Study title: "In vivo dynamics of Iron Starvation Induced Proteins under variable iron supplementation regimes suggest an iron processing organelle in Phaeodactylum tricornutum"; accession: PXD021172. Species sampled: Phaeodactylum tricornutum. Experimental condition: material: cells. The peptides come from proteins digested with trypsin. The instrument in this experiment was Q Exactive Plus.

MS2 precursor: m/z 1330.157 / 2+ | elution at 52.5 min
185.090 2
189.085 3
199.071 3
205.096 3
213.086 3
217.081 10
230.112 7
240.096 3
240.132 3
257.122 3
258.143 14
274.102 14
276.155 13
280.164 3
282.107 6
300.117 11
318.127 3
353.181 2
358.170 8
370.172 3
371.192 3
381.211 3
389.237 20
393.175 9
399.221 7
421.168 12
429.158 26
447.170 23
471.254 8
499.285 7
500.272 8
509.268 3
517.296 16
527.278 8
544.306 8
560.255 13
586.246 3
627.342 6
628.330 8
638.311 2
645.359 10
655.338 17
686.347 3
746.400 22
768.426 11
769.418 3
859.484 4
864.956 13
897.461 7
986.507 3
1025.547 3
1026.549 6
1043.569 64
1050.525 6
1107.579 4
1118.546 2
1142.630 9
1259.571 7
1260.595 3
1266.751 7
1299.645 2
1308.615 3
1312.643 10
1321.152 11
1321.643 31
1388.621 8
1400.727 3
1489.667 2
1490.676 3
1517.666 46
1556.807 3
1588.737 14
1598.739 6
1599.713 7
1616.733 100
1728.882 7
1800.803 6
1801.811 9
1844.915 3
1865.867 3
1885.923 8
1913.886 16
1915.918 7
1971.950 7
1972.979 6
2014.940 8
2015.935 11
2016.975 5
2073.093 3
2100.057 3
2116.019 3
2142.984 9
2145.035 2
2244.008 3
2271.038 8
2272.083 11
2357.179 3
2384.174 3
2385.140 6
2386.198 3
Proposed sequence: (ac)-STSEIQQDTAREEVPSLTQQIEK (firm, 99%)
Calculated monoisotopic mass: 2658.2984 Da | Share of listed intensity explained: 79% | Cleavages seen: 16 of 22 | Protein's organism: Phaeodactylum tricornutum | Order taken from the database: S1-S3, Q7-D8, T9-A10, P15-S16, E22-K23
Annotation:
* 185.09 = int PS
* 189.09 = int TS
* 199.07 = int SE-H2O
* 213.09 = b2-H2O+
* 217.08 = int SE
* 230.11 = int TQ
* 257.12 = int QQ
* 258.14 = y2-H2O+
* 276.16 = y2+
* 300.12 = b3-H2O+
* 318.13 = b3+
* 353.18 = int EIQ-H2O
* 358.17 = int TQQ
* 371.19 = int EIQ
* 389.24 = y3+
* 399.22 = int PSLT
* 429.16 = b4-H2O+
* 447.17 = b4+
* 471.25 = int LTQQ
* 499.29 = y4-H2O+
* 500.27 = y4-NH3+
* 517.30 = y4+
* 527.28 = int PSLTQ
* 560.26 = b5+
* 627.34 = y5-H2O+
* 628.33 = y5-NH3+
* 645.36 = y5+
* 655.34 = int PSLTQQ
* 746.40 = y6+
* 859.48 = y7+
* 864.96 = y15++
* 986.51 = y17++
* 1025.55 = y9-H2O+
* 1026.55 = y9-NH3+
* 1043.57 = y9+
* 1050.53 = y18++
* 1142.63 = y10+
* 1259.57 = b11+
* 1321.15 = prec-H2O++
* 1321.64 = prec-NH3++
* 1388.62 = b12+
* 1400.73 = y12+
* 1489.67 = a13+
* 1490.68 = a13+ isotope
* 1517.67 = b13+
* 1556.81 = y13+
* 1588.74 = a14+
* 1598.74 = b14-H2O+
* 1599.71 = b14-NH3+
* 1616.73 = b14+
* 1728.88 = y15+
* 1800.80 = b16+
* 1801.81 = b16+ isotope
* 1913.89 = b17+
* 1971.95 = y17+
* 2014.94 = b18+
* 2015.94 = b18+ isotope
* 2100.06 = y18+
* 2142.98 = b19+
* 2271.04 = b20+
* 2384.17 = b21+